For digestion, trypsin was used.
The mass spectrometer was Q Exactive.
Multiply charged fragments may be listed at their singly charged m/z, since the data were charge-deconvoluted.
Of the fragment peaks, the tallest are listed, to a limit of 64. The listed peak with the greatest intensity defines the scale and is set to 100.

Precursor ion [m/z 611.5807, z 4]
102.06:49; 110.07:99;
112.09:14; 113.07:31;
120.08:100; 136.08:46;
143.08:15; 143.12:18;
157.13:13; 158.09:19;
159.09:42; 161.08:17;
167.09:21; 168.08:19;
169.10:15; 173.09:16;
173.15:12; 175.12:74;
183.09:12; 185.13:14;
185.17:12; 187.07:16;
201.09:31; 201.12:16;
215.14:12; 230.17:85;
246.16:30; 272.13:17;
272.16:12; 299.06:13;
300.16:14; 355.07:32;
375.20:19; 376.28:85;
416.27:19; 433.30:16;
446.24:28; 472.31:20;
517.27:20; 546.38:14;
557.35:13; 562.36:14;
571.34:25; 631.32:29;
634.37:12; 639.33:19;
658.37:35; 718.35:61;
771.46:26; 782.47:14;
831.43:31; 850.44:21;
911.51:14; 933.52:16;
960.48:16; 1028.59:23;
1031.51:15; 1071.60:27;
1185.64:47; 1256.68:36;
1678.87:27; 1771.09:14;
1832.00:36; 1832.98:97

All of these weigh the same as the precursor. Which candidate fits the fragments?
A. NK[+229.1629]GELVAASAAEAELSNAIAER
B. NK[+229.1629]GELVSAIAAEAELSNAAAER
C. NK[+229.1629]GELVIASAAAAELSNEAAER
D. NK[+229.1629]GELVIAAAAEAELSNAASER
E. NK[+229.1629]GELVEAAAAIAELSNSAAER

Candidate B. b and y ions matched: 5 for A, 14 for B, 7 for C, 4 for D and 6 for E.

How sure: 0.99
Interpreted peaks: immonium E at 102.06 | immonium R-NH3 at 112.09 | y1-NH3 at 158.09 | y1 at 175.12 | tag ion at 230.17 | int AAE at 272.13 | int SAI at 272.16 | int GEL at 300.16 | y3 at 375.20 | y4 at 446.24 | b2 at 472.31 | y5 at 517.27 | b9++ at 571.34 | y6 at 631.32 | b4 at 658.37 | y7 at 718.35 | b5 at 771.46 | y8 at 831.43 | y9 at 960.48 | b8 at 1028.59 | y10 at 1031.51